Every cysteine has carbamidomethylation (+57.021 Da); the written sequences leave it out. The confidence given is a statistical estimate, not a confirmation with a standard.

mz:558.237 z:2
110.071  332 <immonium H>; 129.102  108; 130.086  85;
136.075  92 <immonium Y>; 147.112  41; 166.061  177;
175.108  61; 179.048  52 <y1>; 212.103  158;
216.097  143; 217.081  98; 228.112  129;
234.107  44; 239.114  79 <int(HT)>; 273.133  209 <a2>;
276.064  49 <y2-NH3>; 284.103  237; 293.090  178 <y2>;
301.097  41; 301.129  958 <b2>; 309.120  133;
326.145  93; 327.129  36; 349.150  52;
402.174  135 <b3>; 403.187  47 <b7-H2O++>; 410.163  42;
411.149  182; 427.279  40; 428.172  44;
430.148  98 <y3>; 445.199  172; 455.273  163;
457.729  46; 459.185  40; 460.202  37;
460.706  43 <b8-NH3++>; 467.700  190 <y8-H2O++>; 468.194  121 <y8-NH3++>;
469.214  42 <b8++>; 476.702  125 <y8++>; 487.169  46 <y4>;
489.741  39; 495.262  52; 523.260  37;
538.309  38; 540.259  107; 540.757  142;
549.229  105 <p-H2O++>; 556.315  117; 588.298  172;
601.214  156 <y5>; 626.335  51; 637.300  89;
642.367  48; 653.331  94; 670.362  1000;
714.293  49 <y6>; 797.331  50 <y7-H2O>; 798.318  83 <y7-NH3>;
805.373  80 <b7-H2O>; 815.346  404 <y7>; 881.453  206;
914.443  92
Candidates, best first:
1. YHTINGHNC [confident, 99%]
Chemical formula: C46H66N16O15S
Theoretical neutral mass: 1114.4614 Da
Matched intensity: 44%
Stretches of unproven order: none

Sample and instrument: Organism of origin: Homo sapiens. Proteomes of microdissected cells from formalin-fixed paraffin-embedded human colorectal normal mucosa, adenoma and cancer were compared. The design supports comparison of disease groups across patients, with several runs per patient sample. Sample conditions: material: colorectal tissue, microdissected cells (FFPE); clinical group: normal mucosa. Fragmentation by HCD.